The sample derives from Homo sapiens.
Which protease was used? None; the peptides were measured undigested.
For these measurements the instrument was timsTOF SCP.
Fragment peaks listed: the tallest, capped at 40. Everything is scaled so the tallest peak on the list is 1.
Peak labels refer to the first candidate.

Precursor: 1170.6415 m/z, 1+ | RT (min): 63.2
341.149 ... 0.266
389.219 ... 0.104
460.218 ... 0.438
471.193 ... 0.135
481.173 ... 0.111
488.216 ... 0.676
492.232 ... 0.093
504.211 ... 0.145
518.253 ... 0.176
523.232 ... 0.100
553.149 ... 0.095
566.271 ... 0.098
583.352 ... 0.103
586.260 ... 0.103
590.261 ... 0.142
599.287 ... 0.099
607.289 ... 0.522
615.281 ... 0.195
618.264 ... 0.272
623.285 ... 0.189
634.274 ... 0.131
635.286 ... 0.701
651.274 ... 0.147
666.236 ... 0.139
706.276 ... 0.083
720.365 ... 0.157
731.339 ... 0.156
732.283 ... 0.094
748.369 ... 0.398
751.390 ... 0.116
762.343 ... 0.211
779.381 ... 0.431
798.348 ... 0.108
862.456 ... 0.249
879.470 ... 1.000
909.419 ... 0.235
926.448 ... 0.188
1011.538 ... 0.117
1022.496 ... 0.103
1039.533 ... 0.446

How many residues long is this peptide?
A total of 9 residues.

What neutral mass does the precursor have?
First m/z − 1.00728, then × 1: 1169.634 Da.

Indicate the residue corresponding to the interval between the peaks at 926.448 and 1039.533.
Gap: 113.085 | Match: leucine or isoleucine (L/I) | Residue mass: 113.084

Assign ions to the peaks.
y7 879.470, b3 389.219, b6 779.381, b7 926.448, b8 1039.533, y7-NH3 862.456, b5-NH3 615.281, b6-NH3 762.343, b7-NH3 909.419, b8-NH3 1022.496, a6 751.390, a8 1011.538, int PEN 341.149, int PENF 488.216, int YPEN 504.211, int PENFF 635.286, int PENFFL 748.369

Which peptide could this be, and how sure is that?
KYPENFFLL (prob. 0.99)

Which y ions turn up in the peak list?
y7.

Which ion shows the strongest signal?
Ion y7 is the peak at m/z 879.470: the last 7 residues (PENFFLL), charge 1+.

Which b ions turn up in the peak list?
b3, b6, b7 and b8.

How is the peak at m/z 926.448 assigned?
The peak at m/z 926.448 is b7: the first 7 residues (KYPENFF), charge 1+.